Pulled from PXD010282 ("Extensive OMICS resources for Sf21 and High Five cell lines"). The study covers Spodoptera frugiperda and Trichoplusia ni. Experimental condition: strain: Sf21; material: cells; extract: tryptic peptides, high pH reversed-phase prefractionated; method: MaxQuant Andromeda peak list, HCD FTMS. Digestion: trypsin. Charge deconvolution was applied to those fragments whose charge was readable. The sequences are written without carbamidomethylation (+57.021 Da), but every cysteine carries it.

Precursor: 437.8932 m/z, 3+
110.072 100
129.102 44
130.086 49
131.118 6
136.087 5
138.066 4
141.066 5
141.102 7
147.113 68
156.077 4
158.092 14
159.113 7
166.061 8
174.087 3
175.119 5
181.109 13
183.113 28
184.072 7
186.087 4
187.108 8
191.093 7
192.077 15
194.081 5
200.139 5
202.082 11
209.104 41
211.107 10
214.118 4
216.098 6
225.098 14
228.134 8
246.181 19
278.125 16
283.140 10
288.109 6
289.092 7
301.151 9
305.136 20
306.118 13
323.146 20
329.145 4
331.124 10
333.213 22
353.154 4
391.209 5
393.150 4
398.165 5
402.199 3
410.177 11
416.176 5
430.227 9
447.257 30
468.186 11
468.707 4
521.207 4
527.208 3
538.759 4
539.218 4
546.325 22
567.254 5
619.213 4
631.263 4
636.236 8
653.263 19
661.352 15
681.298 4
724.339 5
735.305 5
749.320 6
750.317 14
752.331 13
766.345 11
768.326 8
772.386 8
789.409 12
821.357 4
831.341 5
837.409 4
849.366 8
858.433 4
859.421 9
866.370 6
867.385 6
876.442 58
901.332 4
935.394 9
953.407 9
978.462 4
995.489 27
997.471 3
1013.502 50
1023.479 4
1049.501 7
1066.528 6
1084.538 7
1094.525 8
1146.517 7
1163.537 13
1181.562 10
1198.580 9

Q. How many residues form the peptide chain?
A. 12 amino acid residues.

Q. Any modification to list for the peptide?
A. No modification to report.

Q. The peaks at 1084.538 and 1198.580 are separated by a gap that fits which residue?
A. Delta = 114.042; match: asparagine (N) (residue mass 114.043).

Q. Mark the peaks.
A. y1 +K 147.113; y2 +V 246.181; y3 +S 333.213; y4 +N 447.257; y5 +V 546.325; y6 +D 661.352; y7 +Q 789.409; y8 +S 876.442; y9 +H 1013.502; y10 +A 1084.538; y11 +N 1198.580; b2 +LN 228.134; b7 766.345; y1-H2O 129.102; y1-NH3 130.086; y4-NH3 430.227; y7-NH3 772.386; y8-H2O 858.433; y8-NH3 859.421; y9-H2O 995.489; y10-H2O 1066.528; y11-NH3 1181.562; b2-NH3 211.107; b7-NH3 749.320; a2 200.139; NA-CO internal 158.092; SV-CO internal 159.113; NS-CO internal 174.087; AH-CO internal 181.109; NS-H2O internal 184.072; NA internal 186.087; SV internal 187.108; NS internal 202.082; AH internal 209.104; VN internal 214.118; SQ internal 216.098; HS internal 225.098; VNS-H2O internal 283.140; VNS internal 301.151; NAH internal 323.146; DVN internal 329.145; SQD internal 331.124; HSQ internal 353.154; NAHS internal 410.177; DVNS internal 416.176; HSQD internal 468.186; H immonium 110.072

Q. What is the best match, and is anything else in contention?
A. LNAHSQDVNSVK - 99%

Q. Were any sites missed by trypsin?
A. Zero missed sites.

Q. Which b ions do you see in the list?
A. b2 and b7.